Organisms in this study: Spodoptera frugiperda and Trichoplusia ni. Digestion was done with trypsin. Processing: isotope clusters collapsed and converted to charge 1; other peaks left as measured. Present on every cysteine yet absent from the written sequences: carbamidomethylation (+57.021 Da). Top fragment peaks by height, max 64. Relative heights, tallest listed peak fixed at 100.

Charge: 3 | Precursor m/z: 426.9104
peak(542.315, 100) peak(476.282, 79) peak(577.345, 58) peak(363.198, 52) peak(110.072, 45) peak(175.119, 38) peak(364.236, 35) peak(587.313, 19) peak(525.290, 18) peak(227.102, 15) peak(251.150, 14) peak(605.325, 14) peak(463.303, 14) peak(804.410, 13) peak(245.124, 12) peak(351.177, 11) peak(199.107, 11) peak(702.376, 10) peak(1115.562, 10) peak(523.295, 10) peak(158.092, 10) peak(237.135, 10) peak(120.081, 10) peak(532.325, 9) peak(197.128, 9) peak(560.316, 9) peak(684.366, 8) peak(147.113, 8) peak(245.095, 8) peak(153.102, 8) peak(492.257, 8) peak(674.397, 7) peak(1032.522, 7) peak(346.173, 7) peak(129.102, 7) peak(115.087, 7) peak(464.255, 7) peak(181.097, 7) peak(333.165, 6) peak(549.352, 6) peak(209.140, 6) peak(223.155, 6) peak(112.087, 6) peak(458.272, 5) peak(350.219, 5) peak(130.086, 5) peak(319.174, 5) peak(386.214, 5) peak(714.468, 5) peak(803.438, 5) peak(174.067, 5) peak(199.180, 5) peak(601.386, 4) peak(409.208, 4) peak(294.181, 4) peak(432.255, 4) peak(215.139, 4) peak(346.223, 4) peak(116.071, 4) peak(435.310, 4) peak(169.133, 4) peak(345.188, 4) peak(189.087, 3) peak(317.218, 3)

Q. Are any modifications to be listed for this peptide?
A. No modification to report.

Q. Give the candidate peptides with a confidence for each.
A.
  LLHVNPEITSR (99%)

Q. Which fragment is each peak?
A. 110.072 immonium H | 112.087 immonium R-NH3 | 158.092 y1-NH3 | 175.119 y1 | 189.087 internal TS | 197.128 internal IT-H2O | 199.107 internal PE-CO | 199.180 a2 | 209.140 internal HV-CO | 215.139 internal IT | 223.155 internal LH-CO | 227.102 internal PE | 237.135 internal HV | 245.124 y2-NH3 | 251.150 internal LH | 345.188 y3-H2O | 346.173 y3-NH3 | 346.223 b3-H2O | 350.219 internal LHV | 351.177 internal HVN | 363.198 y3 | 364.236 b3 | 435.310 a4 | 458.272 y4-H2O | 463.303 b4 | 476.282 y4 | 549.352 a5 | 560.316 b5-NH3 | 577.345 b5 | 587.313 y5-H2O | 605.325 y5 | 674.397 b6 | 684.366 y6-H2O | 702.376 y6 | 803.438 b7

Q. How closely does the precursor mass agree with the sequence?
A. The calculated m/z comes out at 426.9103, for an error of +0.1 ppm.

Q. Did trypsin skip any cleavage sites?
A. No.

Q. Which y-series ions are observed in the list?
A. y1, y3, y4, y5 and y6.

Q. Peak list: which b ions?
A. b3, b4, b5, b6 and b7.